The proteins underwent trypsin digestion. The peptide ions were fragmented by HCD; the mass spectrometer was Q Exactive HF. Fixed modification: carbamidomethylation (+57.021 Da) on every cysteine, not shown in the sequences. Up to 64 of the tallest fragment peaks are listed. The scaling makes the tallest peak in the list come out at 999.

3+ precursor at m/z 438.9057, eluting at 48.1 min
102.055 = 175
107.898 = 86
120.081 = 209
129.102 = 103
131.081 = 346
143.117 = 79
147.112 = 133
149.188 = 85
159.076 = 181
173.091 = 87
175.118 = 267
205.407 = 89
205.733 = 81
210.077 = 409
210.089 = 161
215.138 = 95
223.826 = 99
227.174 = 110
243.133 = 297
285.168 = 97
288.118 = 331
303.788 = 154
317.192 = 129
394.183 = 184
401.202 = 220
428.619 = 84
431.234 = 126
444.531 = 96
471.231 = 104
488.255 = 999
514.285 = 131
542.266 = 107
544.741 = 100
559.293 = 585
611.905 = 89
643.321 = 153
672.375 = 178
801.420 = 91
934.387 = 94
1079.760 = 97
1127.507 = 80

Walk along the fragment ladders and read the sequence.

Precursor neutral mass is 1313.695 Da (m/z 438.9057, charge state 3+).

y ions, from the C-terminus, starting at water plus a proton (19.018):
y1 175.118: +156.100 = R
y3 317.192: +142.074 = perhaps A + A
y4 431.234: +114.042 = N
y5 488.255: +57.021 = G
y6 559.293: +71.038 = A
y7 672.375: +113.082 = L/I
y8 801.420: +129.045 = E
Subtract the last y ion from the whole peptide (MH+): 513.28 = a stretch that the mass alone does not identify

The b series is read from the N-terminus and starts from a proton (1.007):
b2 159.076: +158.069 = tentatively A + S, or G + T, order unknown
b3 288.118: +129.042 = E
b4 401.202: +113.084 = L/I
b5 514.285: +113.083 = L/I
b6 643.321: +129.036 = E

Sequence with mass gaps: [gap 158.069]ELLELAGN[gap 142.074]R. I and L are not distinguished.

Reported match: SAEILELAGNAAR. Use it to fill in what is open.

The gap of 158.069 is SA, calculated 158.069.
The gap of 142.074 is AA, calculated 142.074.
Peptide mass: 1313.694 Da (calculated).

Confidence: very strong
Assigned peaks: 102.055 (imm E), 131.081 (a2), 159.076 (b2), 175.118 (y1), 215.138 (internal EI-CO), 227.174 (internal IL), 243.133 (internal EI), 288.118 (b3), 317.192 (y3), 401.202 (b4), 431.234 (y4), 471.231 (y5-NH3), 488.255 (y5), 514.285 (b5), 542.266 (y6-NH3), 559.293 (y6), 643.321 (b6), 672.375 (y7), 801.420 (y8)